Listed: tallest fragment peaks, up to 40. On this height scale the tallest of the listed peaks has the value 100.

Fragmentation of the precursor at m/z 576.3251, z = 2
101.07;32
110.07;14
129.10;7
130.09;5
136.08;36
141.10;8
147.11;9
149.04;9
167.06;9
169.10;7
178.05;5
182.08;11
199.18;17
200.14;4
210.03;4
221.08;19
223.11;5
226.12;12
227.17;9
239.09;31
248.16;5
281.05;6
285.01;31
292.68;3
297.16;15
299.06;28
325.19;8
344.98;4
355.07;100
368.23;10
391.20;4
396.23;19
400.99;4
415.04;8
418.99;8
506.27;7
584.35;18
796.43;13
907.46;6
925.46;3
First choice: LIEPDPSKPR (90%)
PTMs: none | Intensity explained: 13% | Cleavages seen: 3 of 9 | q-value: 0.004 | Precursor neutral mass: 1150.636 Da | Stretches of unproven order: P4-D5, P6-R10
Fragment assignments:
mz,ion
584.35,y5
292.68,y5^2+
796.43,y7
925.46,y8
227.17,b2
907.46,y8-H2O
199.18,a2

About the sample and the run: Proteolytic enzyme: trypsin. Instrument used: Orbitrap Fusion. Fragment m/z values are singly charged equivalents where a charge could be assigned, and as recorded otherwise.